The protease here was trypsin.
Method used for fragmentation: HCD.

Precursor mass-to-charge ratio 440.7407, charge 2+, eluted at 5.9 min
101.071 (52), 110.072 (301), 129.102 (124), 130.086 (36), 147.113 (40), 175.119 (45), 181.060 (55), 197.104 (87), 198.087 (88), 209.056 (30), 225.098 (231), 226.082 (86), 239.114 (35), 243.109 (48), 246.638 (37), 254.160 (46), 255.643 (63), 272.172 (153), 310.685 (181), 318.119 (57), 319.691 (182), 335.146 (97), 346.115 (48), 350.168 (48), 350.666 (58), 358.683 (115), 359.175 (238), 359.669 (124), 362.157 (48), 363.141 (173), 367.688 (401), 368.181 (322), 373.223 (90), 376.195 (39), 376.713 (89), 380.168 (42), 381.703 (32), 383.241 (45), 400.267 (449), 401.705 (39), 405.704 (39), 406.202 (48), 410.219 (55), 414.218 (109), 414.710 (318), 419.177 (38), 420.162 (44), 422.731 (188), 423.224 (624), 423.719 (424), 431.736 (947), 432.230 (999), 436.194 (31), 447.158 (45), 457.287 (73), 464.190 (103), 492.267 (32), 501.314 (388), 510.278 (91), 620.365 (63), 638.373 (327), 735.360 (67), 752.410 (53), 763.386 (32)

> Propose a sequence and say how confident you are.
QNHTPRK - 0.98

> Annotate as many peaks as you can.
101.071	a1
110.072	imm. H
129.102	y1-H2O
130.086	y1-NH3
147.113	y1
225.098	b2-H2O
226.082	b2-NH3
239.114	internal HT
243.109	b2
254.160	internal PR
310.685	y5-H2O²⁺
319.691	y5²⁺
358.683	b6-H2O²⁺
359.175	b6-NH3²⁺
362.157	b3-H2O
363.141	b3-NH3
367.688	b6²⁺
376.713	y6²⁺
380.168	b3
383.241	y3-NH3
400.267	y3
431.736	parent-H2O²⁺
432.230	parent-NH3²⁺
464.190	b4-NH3
492.267	internal HTPR
501.314	y4
620.365	y5-H2O
638.373	y5
752.410	y6

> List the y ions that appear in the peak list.
y1, y3, y4, y5 and y6.

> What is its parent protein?
Non-POU domain-containing octamer-binding protein (NONO, Q15233), residues 12 to 18.

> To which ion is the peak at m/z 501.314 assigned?
The ion y4 gives the peak at m/z 501.314; it corresponds to the last 4 residues (TPRK), charge 1+.